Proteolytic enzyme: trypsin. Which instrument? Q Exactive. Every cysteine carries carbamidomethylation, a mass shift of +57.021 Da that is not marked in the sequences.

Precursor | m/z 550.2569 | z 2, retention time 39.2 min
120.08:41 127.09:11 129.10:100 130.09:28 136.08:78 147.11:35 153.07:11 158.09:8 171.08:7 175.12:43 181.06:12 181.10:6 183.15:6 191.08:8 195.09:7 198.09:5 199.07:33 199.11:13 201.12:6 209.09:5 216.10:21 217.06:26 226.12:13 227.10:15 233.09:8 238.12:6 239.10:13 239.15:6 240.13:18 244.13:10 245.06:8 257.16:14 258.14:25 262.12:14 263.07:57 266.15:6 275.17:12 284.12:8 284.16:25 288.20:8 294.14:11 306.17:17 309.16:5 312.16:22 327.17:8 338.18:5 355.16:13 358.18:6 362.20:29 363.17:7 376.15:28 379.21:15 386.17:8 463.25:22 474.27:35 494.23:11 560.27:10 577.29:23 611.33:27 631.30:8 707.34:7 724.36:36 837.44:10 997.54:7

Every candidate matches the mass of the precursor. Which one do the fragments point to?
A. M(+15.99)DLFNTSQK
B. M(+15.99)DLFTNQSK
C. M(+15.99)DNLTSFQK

A
b and y ions that find a matching peak: 9 for A, 7 for B and 5 for C.

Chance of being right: 0.99
Fragment annotation:
| m/z | ion |
|---|---|
| 129.10 | y1-H2O |
| 263.07 | b2 |
| 120.08 | Imm-F |
| 724.36 | y6 |
| 147.11 | y1 |
| 199.07 | b2-CH4SO |
| 362.20 | y3 |
| 376.15 | b3 |
| 130.09 | y1-NH3 |
| 258.14 | y2-NH3 |
| 577.29 | y5 |
| 312.16 | b3-CH4SO |
| 463.25 | y4 |
| 257.16 | y2-H2O |
| 275.17 | y2 |
| 837.44 | y7 |
| 560.27 | y5-NH3 |
| 245.06 | b2-H2O |
| 707.34 | y6-NH3 |
| 363.17 | internal-FNT |